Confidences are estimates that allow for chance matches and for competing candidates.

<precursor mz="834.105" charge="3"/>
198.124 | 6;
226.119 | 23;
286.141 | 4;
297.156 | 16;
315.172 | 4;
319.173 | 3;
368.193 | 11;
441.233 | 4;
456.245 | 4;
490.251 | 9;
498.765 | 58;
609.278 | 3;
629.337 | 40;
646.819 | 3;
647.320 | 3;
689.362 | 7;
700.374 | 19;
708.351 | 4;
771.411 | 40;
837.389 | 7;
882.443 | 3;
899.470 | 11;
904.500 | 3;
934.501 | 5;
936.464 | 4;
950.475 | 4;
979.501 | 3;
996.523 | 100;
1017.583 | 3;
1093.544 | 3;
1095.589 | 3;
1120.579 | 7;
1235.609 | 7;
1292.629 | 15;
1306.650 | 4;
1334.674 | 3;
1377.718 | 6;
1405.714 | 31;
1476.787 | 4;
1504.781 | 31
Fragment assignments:
y3: 319.173
y6: 629.337
y6^2: 315.172
y7: 700.374
y8: 771.411
y9: 899.470
y10: 996.523
y10^2: 498.765
y11: 1095.589
b3: 286.141
b5: 456.245
b9: 934.501
b10: 1120.579
b11: 1235.609
b12: 1292.629
b12^2: 646.819
b13: 1405.714
b14: 1504.781
y9-NH3: 882.443
y9-H2O^2: 441.233
y10-NH3: 979.501
y10-NH3^2: 490.251
a13: 1377.718
a14: 1476.787
internal PQ-CO: 198.124
internal PQ: 226.119
internal PQA: 297.156
internal PQAA: 368.193
b12^2 isotope: 647.320
Hits:
1. VADGLIVEHWDGLVPQAAPNVSGR, high, 99%
PTMs: none
Formula: C111H174N32O34
Theoretical neutral mass: 2499.2870 Da
Intensity explained: 91%
Cleavages seen: 13 of 23
Protein: Polyketide cyclase (GPY51_03975, A0A6L9JJG7)
Neutral mass: 2499.293 Da

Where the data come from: The sample was prepared from Photorhabdus laumondii. Cell pellets lysed in deoxycholate buffer, reduced with TCEP, alkylated with chloroacetamide, trypsin digested, desalted on C18 spin columns; nanoLC C18 30 min gradient on Q Exactive Plus, label-free quantification. Enzyme: trypsin.